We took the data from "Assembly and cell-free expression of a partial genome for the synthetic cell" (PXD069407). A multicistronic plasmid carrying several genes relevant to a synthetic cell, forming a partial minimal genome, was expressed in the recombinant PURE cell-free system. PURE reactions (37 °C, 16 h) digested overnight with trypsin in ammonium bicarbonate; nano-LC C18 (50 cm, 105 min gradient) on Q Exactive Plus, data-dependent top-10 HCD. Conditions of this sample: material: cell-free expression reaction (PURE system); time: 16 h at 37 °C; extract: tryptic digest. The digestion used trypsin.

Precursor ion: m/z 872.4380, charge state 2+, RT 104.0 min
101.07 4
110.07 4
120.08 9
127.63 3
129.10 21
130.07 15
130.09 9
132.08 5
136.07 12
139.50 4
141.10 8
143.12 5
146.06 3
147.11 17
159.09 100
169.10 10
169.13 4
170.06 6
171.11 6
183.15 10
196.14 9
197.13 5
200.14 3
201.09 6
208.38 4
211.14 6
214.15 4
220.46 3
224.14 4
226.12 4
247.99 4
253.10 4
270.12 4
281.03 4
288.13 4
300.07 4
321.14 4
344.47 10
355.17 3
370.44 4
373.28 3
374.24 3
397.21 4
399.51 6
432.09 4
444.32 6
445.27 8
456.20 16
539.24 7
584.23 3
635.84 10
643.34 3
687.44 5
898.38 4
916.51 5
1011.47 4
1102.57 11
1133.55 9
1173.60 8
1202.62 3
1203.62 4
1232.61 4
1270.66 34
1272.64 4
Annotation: {"y1": 147.11, "y3": 373.28, "y4": 444.32, "y7": 687.44, "y9": 916.51, "y11": 1102.57, "y12": 1173.60, "y13": 1270.66, "y13++": 635.84, "b2": 288.13, "y1-H2O": 129.10, "y1-NH3": 130.09, "b2-H2O": 270.12, "b3-H2O": 456.20, "int. PA-CO": 141.10, "int. VA-CO": 143.12, "int. PA": 169.10, "int. VA": 171.11, "int. PAG": 226.12, "imm(W)": 159.09}
Peptide: WTWPAGENDGSVALLK
Chance of being right: 99%
Not ruled out: none in contention
Modified residues: none
Formula: C80H118N20O24
Calculated mass: 1742.8628 Da
Precursor error: -0.8 ppm
Share of listed intensity explained: 55%
Bonds covered: 9 of 15
From protein: Phosphatidylserine decarboxylase proenzyme (psd, P0A8K3)
Order not fixed by the main ion series: W1-T2, G6-E7, N8-D9, G10-V12